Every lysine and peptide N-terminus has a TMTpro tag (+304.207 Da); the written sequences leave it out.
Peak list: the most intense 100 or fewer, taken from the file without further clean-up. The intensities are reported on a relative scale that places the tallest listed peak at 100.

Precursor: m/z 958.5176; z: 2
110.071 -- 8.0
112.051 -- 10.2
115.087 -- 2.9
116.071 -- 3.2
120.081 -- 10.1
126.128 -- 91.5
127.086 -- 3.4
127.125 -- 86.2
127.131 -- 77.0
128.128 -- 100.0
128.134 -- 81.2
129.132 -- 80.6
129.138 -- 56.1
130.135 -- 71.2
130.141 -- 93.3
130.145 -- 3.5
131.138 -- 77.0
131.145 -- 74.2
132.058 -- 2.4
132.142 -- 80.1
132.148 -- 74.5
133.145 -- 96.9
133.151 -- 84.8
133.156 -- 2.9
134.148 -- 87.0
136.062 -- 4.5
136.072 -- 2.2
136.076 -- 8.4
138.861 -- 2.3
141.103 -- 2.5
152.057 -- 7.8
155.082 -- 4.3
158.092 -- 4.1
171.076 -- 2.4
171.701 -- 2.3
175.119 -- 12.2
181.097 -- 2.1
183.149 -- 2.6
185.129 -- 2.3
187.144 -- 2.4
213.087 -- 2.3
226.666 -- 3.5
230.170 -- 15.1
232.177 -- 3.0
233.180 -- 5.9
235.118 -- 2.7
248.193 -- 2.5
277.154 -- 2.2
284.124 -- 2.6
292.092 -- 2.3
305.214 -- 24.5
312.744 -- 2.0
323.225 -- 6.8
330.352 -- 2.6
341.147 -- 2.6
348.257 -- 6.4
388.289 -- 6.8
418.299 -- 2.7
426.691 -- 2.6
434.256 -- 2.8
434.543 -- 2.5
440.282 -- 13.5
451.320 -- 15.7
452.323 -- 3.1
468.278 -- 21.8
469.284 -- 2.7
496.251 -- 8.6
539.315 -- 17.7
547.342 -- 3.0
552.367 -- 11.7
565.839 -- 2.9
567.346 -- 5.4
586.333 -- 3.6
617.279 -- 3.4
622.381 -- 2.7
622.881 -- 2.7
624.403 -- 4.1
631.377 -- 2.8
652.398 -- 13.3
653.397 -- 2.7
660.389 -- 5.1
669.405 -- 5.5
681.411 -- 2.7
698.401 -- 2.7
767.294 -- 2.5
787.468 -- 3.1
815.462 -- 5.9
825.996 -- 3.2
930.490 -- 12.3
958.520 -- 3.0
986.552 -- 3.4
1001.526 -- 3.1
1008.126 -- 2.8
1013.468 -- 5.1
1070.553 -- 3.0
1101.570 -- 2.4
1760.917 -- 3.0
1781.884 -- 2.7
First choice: YALYDASFETK
ID confidence: very strong
PTMs: only the fixed ones | Calculated mass: 1915.0224 Da | Error: -0.9 ppm | Bond coverage: 9 of 10 | Protein match: Destrin (DSTN, P60981) | Location: 82-92 | Taxon: Homo sapiens | Neutral mass: 1915.021 Da | Residues the ladder does not order: S7-F8
Explained peaks: 128.128 reporter ion; 133.145 reporter ion; 130.141 reporter ion; 126.128 reporter ion; 134.148 reporter ion; 127.125 reporter ion; 133.151 reporter ion; 128.134 reporter ion; 129.132 reporter ion; 132.142 reporter ion; 127.131 reporter ion; 131.138 reporter ion; 132.148 reporter ion; 131.145 reporter ion; 130.135 reporter ion; 129.138 reporter ion; 305.214 intact tag; 468.278 b1; 539.315 b2; 451.320 y1; 440.282 a1; 652.398 b3; 930.490 b5; 552.367 y2; 120.081 F immonium; 136.076 Y immonium; 815.462 b4; 624.403 a3; 130.145 reporter ion; 986.552 y6; 787.468 a4; 1001.526 b6; 452.323 y1+i; 1070.553 b7-H2O; 958.520 precursor²⁺; 133.156 reporter ion; 681.411 y3; 653.397 b3+i; 469.284 b1+i; 1101.570 y7

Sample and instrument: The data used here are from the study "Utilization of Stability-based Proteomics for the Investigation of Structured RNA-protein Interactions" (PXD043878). The sample comes from Homo sapiens. Sample details: strain: LNCaP; material: nuclear lysate. Proteolysis was carried out with trypsin. Mass spectrometer: Orbitrap Exploris 480. Fragmentation method: HCD.